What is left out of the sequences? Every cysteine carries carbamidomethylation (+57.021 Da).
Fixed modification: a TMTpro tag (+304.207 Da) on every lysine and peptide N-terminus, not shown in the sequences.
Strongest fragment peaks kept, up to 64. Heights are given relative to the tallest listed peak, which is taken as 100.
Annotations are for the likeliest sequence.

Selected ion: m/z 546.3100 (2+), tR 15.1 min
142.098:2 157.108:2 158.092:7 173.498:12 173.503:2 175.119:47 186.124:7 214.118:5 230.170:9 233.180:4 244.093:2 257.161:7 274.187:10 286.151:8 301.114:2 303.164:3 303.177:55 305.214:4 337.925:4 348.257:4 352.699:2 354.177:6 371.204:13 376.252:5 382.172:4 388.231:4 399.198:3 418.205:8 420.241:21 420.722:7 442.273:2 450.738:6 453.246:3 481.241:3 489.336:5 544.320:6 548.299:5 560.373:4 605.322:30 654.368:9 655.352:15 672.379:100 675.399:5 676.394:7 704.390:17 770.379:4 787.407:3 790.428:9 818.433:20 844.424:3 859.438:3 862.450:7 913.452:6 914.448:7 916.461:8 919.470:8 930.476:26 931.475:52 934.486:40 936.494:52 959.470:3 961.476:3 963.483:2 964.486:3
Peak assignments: 175.119 is y1 +R, 274.187 is y2 +V, 388.231 is y3 +N, 544.320 is y5 +GV, 672.379 is y6 +Q, 420.241 is b1 +D, 548.299 is b2 +Q, 605.322 is b3 +G, 704.390 is b4 +V, 818.433 is b5 +N, 157.108 is y1-H2O, 158.092 is y1-NH3, 257.161 is y2-NH3, 371.204 is y3-NH3, 655.352 is y6-NH3, 676.394 is a4, 186.124 is VN-CO internal, 214.118 is VN internal, 399.198 is QGVN internal, 305.214 is intact tag
Ranking:
#1 DQGVNVR: almost certain, 99%
Mods: only the fixed ones | Elemental formula: C39[13C]7H79N13[15N]2O15 | Matched intensity: 44% | Bond coverage: 6 of 6 | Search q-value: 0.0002

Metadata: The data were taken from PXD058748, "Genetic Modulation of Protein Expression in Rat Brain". Sample origin: Rattus norvegicus. Sample details: material: whole brain. Protein cleavage by trypsin. MS2 spectra: HCD, acquired on Orbitrap Fusion.